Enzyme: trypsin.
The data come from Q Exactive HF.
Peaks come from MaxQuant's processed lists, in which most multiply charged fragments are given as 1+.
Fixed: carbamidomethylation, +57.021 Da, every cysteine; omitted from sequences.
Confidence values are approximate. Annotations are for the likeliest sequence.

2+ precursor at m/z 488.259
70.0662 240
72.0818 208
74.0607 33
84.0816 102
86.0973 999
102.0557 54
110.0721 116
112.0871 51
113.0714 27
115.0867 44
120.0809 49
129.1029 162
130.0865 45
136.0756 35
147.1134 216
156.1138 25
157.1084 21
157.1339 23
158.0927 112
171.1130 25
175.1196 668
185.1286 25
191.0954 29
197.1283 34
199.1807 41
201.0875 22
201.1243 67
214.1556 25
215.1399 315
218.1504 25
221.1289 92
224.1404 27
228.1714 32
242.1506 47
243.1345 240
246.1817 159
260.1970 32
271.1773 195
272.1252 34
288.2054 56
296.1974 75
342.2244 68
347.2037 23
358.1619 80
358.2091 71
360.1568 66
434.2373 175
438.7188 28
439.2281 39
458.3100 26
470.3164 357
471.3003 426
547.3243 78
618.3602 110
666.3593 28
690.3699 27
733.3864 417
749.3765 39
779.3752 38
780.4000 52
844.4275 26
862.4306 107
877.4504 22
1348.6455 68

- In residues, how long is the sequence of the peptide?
  Peptide length = 9 residues.

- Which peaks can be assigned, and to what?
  {"175.1196": "y1", "347.2037": "y3", "434.2373": "y4", "547.3243": "y5", "618.3602": "y6", "733.3864": "y7", "862.4306": "y8", "243.1345": "b2", "358.1619": "b3", "157.1084": "y1-H2O", "158.0927": "y1-NH3", "215.1399": "a2", "157.1339": "internal AI-CO", "185.1286": "internal AI", "201.1243": "internal IS", "74.0607": "immonium T", "86.0973": "immonium L/I", "102.0557": "immonium E", "112.0871": "immonium R-NH3"}

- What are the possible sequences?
  1. LEDAISATR	almost certain

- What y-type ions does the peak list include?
  y1, y3, y4, y5, y6, y7 and y8.